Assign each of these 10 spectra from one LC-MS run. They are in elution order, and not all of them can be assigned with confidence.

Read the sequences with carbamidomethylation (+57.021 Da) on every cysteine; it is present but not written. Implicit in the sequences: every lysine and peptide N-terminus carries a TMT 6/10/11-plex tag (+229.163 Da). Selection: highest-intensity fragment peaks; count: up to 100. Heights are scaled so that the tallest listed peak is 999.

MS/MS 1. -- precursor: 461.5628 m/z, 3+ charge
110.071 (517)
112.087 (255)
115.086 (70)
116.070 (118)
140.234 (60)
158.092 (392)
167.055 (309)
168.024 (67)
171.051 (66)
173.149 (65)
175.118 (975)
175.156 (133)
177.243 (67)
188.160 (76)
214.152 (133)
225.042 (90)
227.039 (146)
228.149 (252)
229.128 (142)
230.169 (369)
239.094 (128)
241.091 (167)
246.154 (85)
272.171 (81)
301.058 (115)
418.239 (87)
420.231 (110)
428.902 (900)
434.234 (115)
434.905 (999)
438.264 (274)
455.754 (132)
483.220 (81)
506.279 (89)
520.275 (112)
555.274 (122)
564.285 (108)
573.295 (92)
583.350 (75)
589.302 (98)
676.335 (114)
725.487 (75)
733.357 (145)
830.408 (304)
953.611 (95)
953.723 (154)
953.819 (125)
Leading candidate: S[+79.9663]RPGSGNATAR (high)
Formula: C49[13C]4H93N19[15N]O21P | Bonds covered: 7 of 10 | From protein: Uncharacterized protein (CHLRE_15g636600v5, A0A2K3CWI5) | Position in protein: 338-348 | Measured neutral mass: 1381.667 Da | Order not shown by the fragments: S1-R2, G6-N7, A8-T9
Peak assignments: 112.087 immonium R-NH3, 158.092 y1-NH3, 175.118 y1, 228.149 b2-H3PO4 2+, 229.128 y2-NH3, 230.169 cleaved tag, 246.154 y2, 418.239 y4, 428.902 precursor-H3PO4 3+, 434.234 b7-H3PO4 2+, 483.220 b7 2+, 520.275 b9-H3PO4 2+, 589.302 y6, 676.335 y7, 733.357 y8, 830.408 y9

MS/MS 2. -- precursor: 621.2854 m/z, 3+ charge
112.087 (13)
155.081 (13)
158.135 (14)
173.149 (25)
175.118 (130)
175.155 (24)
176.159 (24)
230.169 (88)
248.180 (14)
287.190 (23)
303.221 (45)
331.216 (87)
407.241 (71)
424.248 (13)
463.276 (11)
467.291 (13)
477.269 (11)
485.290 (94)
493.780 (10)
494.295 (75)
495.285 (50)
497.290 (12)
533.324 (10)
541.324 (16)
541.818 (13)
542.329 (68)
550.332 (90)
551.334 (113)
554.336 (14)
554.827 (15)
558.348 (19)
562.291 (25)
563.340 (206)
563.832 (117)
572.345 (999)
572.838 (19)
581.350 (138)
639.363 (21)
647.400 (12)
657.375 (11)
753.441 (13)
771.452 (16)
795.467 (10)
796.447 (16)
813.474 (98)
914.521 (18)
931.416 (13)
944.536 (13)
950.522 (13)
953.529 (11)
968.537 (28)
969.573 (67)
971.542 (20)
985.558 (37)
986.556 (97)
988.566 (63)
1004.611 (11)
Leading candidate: HGAPGSPGGAS[+79.9663]DGGTTAR (low); or HGAPGS[+79.9663]PGGASDGGTTAR (very low)
The peaks do not settle the modification site.
From protein: PAS domain-containing protein (CHLRE_08g362100v5, A0A2K3DGM5) | Position in protein: 815-832 | Measured neutral mass: 1860.834 Da
Peak assignments, assuming the first: 112.087 immonium R-NH3, 175.118 y1, 230.169 cleaved tag, 424.248 b2, 467.291 a3, 477.269 b3-H2O, 495.285 b3, 562.291 y6, 931.416 y11-H3PO4

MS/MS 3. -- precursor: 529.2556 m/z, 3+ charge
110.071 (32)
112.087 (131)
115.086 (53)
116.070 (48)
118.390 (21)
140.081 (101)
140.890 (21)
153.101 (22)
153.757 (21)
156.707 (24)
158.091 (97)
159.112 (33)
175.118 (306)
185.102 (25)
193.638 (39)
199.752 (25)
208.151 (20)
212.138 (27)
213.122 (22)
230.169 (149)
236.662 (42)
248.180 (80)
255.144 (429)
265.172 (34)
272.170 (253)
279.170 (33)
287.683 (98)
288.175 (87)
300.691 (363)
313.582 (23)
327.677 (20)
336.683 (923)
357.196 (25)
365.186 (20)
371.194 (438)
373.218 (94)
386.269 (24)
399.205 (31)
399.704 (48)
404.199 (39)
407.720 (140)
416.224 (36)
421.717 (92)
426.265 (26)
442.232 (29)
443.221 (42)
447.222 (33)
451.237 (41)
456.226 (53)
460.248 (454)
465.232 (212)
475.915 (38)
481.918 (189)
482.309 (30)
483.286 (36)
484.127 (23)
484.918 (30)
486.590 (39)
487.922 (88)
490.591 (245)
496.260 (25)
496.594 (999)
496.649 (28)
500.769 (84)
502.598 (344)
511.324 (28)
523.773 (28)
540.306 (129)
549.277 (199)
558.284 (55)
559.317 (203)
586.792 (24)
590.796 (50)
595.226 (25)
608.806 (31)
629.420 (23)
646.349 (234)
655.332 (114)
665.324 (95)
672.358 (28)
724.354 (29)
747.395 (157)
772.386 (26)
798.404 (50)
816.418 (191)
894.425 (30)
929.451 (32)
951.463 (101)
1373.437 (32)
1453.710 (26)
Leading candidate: RGGGDS[+79.9663]TSVSTPR (high)
Formula: C57[13C]4H106N20[15N]O26P | Bonds covered: 10 of 12 | From protein: 5'-nucleotidase (CHLRE_03g180600v5, A0A2K3DXR8) | Position in protein: 23-35 | Measured neutral mass: 1584.745 Da | Order not shown by the fragments: none
Peak assignments: 112.087 immonium R-NH3, 158.091 y1-NH3, 175.118 y1, 193.638 b1 2+, 230.169 cleaved tag, 255.144 y2-NH3, 272.170 y2, 279.170 b4 2+, 327.677 b5-H2O 2+, 336.683 b5 2+, 371.194 b6-H3PO4 2+, 373.218 y3, 386.269 b1, 421.717 b7-H3PO4 2+, 426.265 b2-NH3, 443.221 y4-NH3, 460.248 y4, 465.232 b8-H3PO4 2+, 483.286 b3-NH3, 496.594 precursor-H3PO4 3+, 540.306 b4-NH3, 558.284 b10-H3PO4 2+, 559.317 y5, 608.806 b11-H3PO4 2+, 646.349 y6, 655.332 b5-NH3, 672.358 b5, 747.395 y7, 816.418 y8-H3PO4, 929.451 b8-H3PO4

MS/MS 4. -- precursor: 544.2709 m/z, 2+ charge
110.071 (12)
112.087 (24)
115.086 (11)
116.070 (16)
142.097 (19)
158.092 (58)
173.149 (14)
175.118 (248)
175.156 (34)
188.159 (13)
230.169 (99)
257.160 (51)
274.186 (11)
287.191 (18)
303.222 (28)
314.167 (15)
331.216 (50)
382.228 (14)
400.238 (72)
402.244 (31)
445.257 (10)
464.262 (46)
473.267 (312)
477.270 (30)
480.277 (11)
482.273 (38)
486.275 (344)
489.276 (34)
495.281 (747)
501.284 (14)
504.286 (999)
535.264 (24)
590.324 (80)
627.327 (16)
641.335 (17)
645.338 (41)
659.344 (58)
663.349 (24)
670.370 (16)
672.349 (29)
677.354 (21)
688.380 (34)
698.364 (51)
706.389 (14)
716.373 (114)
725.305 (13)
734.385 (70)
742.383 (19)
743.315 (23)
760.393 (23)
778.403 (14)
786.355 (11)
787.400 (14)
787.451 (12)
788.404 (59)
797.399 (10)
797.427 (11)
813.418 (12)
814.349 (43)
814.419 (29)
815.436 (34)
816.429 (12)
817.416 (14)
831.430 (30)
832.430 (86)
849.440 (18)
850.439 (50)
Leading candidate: TS[+79.9663]TSGAVR (fairly high); or T[+79.9663]STSGAVR (very low)
The peaks do not settle the modification site.
Formula: C38[13C]4H76N12[15N]O18P | Bonds covered: 7 of 7 | From protein: Uncharacterized protein (CHLRE_04g215250v5, A0A2K3DTS5) | Position in protein: 551-558 | Measured neutral mass: 1086.527 Da | Order not shown by the fragments: none
Peak assignments, assuming the first: 112.087 immonium R-NH3, 158.092 y1-NH3, 175.118 y1, 230.169 cleaved tag, 257.160 y2-NH3, 274.186 y2, 303.222 a1, 331.216 b1, 400.238 b2-H3PO4, 402.244 y4, 489.276 y5, 495.281 precursor-H3PO4 2+, 501.284 b3-H3PO4, 535.264 precursor-H2O 2+, 590.324 y6, 645.338 b5-H3PO4, 659.344 y7-H3PO4, 716.373 b6-H3PO4, 725.305 b5-H2O, 743.315 b5, 786.355 a6, 814.349 b6, 815.436 b7-H3PO4

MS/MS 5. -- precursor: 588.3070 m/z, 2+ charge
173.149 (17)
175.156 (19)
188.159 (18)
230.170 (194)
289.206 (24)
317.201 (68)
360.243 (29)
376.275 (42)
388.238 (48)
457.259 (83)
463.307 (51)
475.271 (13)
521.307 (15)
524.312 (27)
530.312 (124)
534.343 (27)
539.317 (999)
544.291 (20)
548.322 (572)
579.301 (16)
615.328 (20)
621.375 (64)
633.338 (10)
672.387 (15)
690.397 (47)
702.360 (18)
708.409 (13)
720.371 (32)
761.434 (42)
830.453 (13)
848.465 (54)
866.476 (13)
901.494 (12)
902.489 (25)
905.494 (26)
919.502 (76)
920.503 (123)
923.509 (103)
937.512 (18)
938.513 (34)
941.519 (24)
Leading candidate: SAS[+79.9663]SASK (medium); or SASS[+79.9663]ASK (very low)
The peaks do not settle the modification site.
From protein: Uncharacterized protein (CHLRE_11g477100v5, A0A2K3D8F0) | Position in protein: 216-222 | Measured neutral mass: 1174.599 Da
Peak assignments, assuming the first: 230.170 cleaved tag, 289.206 a1, 317.201 b1, 360.243 a2, 376.275 y1, 388.238 b2, 457.259 b3-H3PO4, 463.307 y2, 534.343 y3, 539.317 precursor-H3PO4 2+, 544.291 b4-H3PO4, 579.301 precursor-H2O 2+, 615.328 b5-H3PO4, 621.375 y4, 690.397 y5-H3PO4, 702.360 b6-H3PO4, 761.434 y6-H3PO4

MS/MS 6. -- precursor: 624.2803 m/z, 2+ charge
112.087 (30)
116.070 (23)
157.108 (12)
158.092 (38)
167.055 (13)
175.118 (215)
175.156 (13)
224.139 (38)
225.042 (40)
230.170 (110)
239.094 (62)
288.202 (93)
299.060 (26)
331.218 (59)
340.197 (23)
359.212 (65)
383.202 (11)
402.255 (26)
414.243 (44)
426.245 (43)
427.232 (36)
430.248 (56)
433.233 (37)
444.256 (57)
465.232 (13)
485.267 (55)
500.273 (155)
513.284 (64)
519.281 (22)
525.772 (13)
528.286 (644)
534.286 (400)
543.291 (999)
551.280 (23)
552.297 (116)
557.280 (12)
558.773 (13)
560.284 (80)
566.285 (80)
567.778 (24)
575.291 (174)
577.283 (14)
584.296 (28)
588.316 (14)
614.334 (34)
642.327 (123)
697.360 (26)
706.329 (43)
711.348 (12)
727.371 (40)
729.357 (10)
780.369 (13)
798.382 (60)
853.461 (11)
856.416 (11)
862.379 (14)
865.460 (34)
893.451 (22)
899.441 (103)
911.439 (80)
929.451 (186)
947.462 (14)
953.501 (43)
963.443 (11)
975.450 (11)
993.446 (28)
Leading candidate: EAM[+15.9949]ESS[+79.9663]IR (low); or EAM[+15.9949]ES[+79.9663]SIR (low)
The peaks do not settle the modification site.
From protein: Tektin (CHLREDRAFT_24358, A8J8F6) | Position in protein: 463-470 | Measured neutral mass: 1246.546 Da
Peak assignments, assuming the first: 112.087 immonium R-NH3, 157.108 y1-H2O, 158.092 y1-NH3, 175.118 y1, 230.170 cleaved tag, 288.202 y2, 331.218 a1, 359.212 b1, 402.255 a2, 430.248 b2, 444.256 y4-H3PO4, 513.284 b3-CH4SO, 575.291 precursor-H3PO4 2+, 577.283 b3, 642.327 b4-CH4SO, 706.329 b4, 729.357 b5-CH4SO, 862.379 b6-H3PO4

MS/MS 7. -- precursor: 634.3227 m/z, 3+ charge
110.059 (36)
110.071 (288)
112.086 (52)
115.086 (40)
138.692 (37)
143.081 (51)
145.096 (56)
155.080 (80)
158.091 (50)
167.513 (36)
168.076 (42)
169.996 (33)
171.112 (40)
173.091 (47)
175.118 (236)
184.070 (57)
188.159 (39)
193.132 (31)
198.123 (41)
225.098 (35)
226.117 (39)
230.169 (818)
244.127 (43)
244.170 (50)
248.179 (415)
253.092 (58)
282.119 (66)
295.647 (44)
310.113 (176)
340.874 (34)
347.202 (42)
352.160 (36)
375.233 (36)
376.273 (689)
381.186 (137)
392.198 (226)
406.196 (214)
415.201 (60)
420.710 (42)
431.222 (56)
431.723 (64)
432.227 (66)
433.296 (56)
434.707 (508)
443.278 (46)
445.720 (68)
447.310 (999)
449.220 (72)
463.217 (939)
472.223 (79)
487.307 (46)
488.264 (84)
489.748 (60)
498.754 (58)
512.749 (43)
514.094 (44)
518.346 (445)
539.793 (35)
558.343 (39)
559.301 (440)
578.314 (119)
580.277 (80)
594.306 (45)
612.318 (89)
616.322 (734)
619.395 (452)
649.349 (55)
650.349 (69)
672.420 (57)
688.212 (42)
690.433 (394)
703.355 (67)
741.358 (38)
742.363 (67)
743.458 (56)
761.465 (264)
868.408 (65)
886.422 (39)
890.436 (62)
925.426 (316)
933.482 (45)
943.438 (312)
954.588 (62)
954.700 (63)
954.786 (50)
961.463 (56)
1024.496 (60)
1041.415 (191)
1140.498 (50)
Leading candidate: GGGSAGSS[+79.9663]GGGVAATAAK (fairly high)
Formula: C69[13C]8H132N21[15N]2O30P | Bonds covered: 11 of 17 | Measured neutral mass: 1899.946 Da | Order not shown by the fragments: G1-S4, S8-G11
Peak assignments: 115.086 int AA-CO, 143.081 int AA, 145.096 int AT-CO, 155.080 int AT-H2O, 171.112 int VA, 173.091 int AT, 226.117 int AAT-H2O, 230.169 cleaved tag, 244.127 int AAT, 376.273 y1, 447.310 y2, 488.264 b4, 518.346 y3, 559.301 b5, 616.322 b6, 619.395 y4, 672.420 y5-H2O, 690.433 y5, 703.355 b7, 743.458 y6-H2O, 761.465 y6, 886.422 b10-H3PO4, 943.438 b11-H3PO4, 1041.415 b11

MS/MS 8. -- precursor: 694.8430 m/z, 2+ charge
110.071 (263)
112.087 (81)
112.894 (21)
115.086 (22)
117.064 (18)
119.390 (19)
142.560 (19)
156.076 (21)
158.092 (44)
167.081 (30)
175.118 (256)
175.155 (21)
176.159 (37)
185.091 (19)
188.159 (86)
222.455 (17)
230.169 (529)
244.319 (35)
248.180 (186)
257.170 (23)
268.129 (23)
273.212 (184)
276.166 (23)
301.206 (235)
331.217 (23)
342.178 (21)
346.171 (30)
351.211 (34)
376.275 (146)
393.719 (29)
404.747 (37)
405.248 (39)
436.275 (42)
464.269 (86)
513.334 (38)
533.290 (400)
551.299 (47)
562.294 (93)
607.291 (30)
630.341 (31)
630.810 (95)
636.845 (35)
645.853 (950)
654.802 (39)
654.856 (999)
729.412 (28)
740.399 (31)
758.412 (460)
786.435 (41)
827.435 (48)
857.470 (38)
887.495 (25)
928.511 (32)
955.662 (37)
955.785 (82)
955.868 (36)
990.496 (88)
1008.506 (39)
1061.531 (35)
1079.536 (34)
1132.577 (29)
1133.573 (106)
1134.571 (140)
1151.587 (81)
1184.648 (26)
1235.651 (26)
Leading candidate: AYS[+79.9663]PVGAASTR (high)
Formula: C54[13C]4H95N15[15N]O21P | Bonds covered: 6 of 10 | From protein: Uncharacterized protein (CHLRE_11g475600v5, A0A2K3D8B9) | Position in protein: 787-797 | Measured neutral mass: 1387.671 Da | Order not shown by the fragments: P4-V5, G6-S9
Peak assignments: 112.087 immonium R-NH3, 158.092 y1-NH3, 175.118 y1, 230.169 cleaved tag, 273.212 a1, 276.166 y2, 301.206 b1, 346.171 y3-NH3, 436.275 a2, 464.269 b2, 533.290 b3-H3PO4, 562.294 y6, 630.341 b4-H3PO4, 645.853 precursor-H3PO4 2+, 729.412 b5-H3PO4, 740.399 y8-H2O, 758.412 y8, 786.435 b6-H3PO4, 827.435 y9-H3PO4, 857.470 b7-H3PO4, 928.511 b8-H3PO4, 990.496 y10-H3PO4

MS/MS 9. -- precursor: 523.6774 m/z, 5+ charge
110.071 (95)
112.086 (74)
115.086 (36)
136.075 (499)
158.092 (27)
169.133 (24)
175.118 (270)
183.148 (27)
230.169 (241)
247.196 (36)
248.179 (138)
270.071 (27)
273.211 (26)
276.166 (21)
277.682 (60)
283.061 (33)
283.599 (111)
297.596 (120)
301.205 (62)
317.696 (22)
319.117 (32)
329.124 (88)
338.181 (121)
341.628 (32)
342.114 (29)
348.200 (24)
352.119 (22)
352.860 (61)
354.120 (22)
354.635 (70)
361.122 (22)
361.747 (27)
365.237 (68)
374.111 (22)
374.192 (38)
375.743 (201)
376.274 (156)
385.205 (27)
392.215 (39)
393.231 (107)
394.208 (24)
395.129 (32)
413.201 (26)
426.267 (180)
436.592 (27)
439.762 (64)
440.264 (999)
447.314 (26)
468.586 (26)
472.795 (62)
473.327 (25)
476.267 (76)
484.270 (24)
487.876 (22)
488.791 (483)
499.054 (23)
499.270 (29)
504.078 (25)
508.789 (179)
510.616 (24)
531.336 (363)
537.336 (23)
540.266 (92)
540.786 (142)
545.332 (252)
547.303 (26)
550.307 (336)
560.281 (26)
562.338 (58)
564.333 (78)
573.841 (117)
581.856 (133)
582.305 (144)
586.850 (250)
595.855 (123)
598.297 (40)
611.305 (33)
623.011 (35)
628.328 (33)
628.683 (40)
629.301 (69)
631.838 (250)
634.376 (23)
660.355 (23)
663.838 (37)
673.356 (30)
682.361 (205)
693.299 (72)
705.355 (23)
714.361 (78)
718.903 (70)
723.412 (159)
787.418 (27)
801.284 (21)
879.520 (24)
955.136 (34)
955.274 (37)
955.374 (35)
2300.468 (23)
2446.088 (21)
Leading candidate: APRPVEPLTYT[+79.9663]HRPGPM[+15.9949]ITR (high)
Formula: C110[13C]4H186N32[15N]O33PS | Bonds covered: 11 of 19 | From protein: Uncharacterized protein (CHLRE_12g545850v5, A8IY81) | Position in protein: 116-135 | Measured neutral mass: 2613.351 Da | Order not shown by the fragments: P2-R3, P4-V5, Y10-T11, H12-R13, P14-I18
Peak assignments: 110.071 immonium H, 112.086 immonium R-NH3, 136.075 immonium Y, 158.092 y1-NH3, 175.118 y1, 230.169 cleaved tag, 273.211 a1, 276.166 y2, 277.682 b3 2+, 301.205 b1, 317.696 b4-NH3 2+, 375.743 b5 2+, 385.205 y7-H2O 2+, 394.208 y7 2+, 440.264 b6 2+, 488.791 b7 2+, 504.078 precursor-H3PO4 5+, 508.789 y9-CH4SO 2+, 537.336 b3-NH3, 540.786 y9 2+, 545.332 b8 2+, 582.305 y10-H3PO4 2+, 586.850 b9-H2O 2+, 595.855 b9 2+, 663.838 y11-H3PO4 2+, 714.361 y12-H3PO4 2+, 718.903 b11-H3PO4 2+, 723.412 y7-CH4SO, 879.520 b6

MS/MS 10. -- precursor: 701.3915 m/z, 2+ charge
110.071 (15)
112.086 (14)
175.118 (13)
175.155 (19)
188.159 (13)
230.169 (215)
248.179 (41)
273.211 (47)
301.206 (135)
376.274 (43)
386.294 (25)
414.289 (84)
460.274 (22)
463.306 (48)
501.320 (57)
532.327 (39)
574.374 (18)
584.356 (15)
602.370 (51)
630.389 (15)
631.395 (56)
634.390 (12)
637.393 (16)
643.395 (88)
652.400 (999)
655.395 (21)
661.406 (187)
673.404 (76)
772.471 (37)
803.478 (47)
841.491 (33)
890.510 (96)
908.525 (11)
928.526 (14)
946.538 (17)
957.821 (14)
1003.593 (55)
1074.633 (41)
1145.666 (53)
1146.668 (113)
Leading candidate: ALSTAVS[+79.9663]SK (high)
Formula: C52[13C]8H107N12[15N]2O21P | Bonds covered: 8 of 8 | From protein: Uncharacterized protein (CHLRE_01g019900v5, A0A2K3E5Z8) | Position in protein: 518-526 | Measured neutral mass: 1400.768 Da | Order not shown by the fragments: none
Peak assignments: 230.169 cleaved tag, 273.211 a1, 301.206 b1, 376.274 y1, 386.294 a2, 414.289 b2, 463.306 y2, 501.320 b3, 532.327 y3-H3PO4, 574.374 a4, 584.356 b4-H2O, 602.370 b4, 631.395 y4-H3PO4, 652.400 precursor-H3PO4 2+, 655.395 b5-H2O, 673.404 b5, 772.471 b6, 803.478 y6-H3PO4, 841.491 b7-H3PO4, 890.510 y7-H3PO4, 928.526 b8-H3PO4, 1003.593 y8-H3PO4

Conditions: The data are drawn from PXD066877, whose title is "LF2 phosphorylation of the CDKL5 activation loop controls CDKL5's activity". Biological source: Chlamydomonas reinhardtii. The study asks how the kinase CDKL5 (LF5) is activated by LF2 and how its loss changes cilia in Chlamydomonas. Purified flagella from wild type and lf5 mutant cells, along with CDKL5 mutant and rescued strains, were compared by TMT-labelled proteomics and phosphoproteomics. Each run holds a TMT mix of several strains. Conditions of this sample: method: TMT 6-plex, Q Exactive Plus. The sample was digested using trypsin. Fragmentation by HCD.